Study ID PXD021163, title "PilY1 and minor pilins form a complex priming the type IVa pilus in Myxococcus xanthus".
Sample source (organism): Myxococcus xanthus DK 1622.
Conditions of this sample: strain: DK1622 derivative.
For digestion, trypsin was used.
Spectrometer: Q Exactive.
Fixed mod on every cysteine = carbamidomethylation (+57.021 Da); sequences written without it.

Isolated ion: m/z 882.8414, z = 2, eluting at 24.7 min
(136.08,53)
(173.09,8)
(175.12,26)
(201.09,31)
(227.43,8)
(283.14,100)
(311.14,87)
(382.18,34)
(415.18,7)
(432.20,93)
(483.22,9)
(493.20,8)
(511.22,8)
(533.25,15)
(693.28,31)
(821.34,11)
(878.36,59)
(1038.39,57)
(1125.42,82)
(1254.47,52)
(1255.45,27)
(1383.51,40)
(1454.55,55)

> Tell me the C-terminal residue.
Residue: arginine (R).

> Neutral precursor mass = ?
Taking the proton mass 1.00728 off the m/z and then multiplying by 2 gives 1763.668 Da.

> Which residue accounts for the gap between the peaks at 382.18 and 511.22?
That is a gap of 129.04, so it matches glutamate (E) (residue mass 129.04).

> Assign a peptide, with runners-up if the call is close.
FYAEESCGQCTPCR [confident, 99%]

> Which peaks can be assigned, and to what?
Y immonium 136.08, int(AE-CO) 173.09, y1 175.12, int(AE) 201.09, a2 283.14, b2 311.14, b3 382.18, y3-NH3 415.18, y3 432.20, a4 483.22, b4 511.22, y4 533.25, y5 693.28, y6 821.34, y7 878.36, y8 1038.39, y9 1125.42, y10 1254.47, y11 1383.51, y12 1454.55

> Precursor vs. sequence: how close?
Referenced to the computed m/z of 882.8424, the error is -1.1 ppm.

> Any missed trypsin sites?
None.